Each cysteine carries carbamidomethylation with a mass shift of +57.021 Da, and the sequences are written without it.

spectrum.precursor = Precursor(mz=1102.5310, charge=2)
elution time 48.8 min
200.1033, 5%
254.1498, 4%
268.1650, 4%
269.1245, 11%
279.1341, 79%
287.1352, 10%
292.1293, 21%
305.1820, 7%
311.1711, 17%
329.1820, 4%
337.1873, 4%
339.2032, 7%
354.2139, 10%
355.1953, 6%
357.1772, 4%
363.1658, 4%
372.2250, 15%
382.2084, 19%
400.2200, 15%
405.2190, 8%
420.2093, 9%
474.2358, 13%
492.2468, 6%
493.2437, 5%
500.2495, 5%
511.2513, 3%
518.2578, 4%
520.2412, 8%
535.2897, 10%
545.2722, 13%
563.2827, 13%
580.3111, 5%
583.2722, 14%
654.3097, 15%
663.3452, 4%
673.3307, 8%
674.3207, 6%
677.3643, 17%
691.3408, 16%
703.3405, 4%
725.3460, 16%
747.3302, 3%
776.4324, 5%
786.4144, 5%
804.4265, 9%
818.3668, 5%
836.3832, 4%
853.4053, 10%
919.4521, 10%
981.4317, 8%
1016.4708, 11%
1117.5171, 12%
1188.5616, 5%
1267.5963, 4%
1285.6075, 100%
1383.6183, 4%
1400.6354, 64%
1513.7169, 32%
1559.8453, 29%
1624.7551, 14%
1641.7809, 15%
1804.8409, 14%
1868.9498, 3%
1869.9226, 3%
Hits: {"AGASLYQIDPATYQAAYDSAK": 0.99}
Calculated monoisotopic mass: 2203.0433 Da
Share of listed intensity explained: 69%
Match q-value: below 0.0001
Source protein: Efflux RND transporter periplasmic adaptor subunit (GPY51_11165, A0A6L9JMP3)
Neutral mass: 2203.047 Da
Order taken from the database: A1-A3, P10-A11, T12-Y13, S19-K21
What each peak is:
200.1033, 5% <b3+>
254.1498, 4% <?>
268.1650, 4% <?>
269.1245, 11% <b4-H2O+>
279.1341, 79% <?>
287.1352, 10% <b4+>
292.1293, 21% <int(YQ)>
305.1820, 7% <y3+>
311.1711, 17% <?>
329.1820, 4% <int(GASL)>
337.1873, 4% <?>
339.2032, 7% <?>
354.2139, 10% <?>
355.1953, 6% <?>
357.1772, 4% <int(QID)>
363.1658, 4% <int(YQA)>
372.2250, 15% <a5+>
382.2084, 19% <b5-H2O+>
400.2200, 15% <b5+>
405.2190, 8% <int(LYQ)>
420.2093, 9% <y4+>
474.2358, 13% <?>
492.2468, 6% <int(SLYQ)>
493.2437, 5% <?>
500.2495, 5% <?>
511.2513, 3% <?>
518.2578, 4% <?>
520.2412, 8% <int(YQID)>
535.2897, 10% <a6+>
545.2722, 13% <b6-H2O+>
563.2827, 13% <b6+>
580.3111, 5% <?>
583.2722, 14% <y5+>
654.3097, 15% <y6+>
663.3452, 4% <a7+>
673.3307, 8% <b7-H2O+>
674.3207, 6% <b7-NH3+>
677.3643, 17% <?>
691.3408, 16% <b7+>
703.3405, 4% <?>
725.3460, 16% <y7+>
747.3302, 3% <?>
776.4324, 5% <a8+>
786.4144, 5% <b8-H2O+>
804.4265, 9% <b8+>
818.3668, 5% <?>
836.3832, 4% <y8-NH3+>
853.4053, 10% <y8+>
919.4521, 10% <b9+>
981.4317, 8% <?>
1016.4708, 11% <?>
1117.5171, 12% <y10+>
1188.5616, 5% <?>
1267.5963, 4% <y12-H2O+>
1285.6075, 100% <y12+>
1383.6183, 4% <y13-NH3+>
1400.6354, 64% <y13+>
1513.7169, 32% <y14+>
1559.8453, 29% <?>
1624.7551, 14% <y15-NH3+>
1641.7809, 15% <y15+>
1804.8409, 14% <y16+>
1868.9498, 3% <?>
1869.9226, 3% <?>

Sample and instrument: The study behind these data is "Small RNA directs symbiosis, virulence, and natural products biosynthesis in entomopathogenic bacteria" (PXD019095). Organism: Photorhabdus laumondii. Digestion of the proteins employed trypsin. Instrument for these spectra: Q Exactive.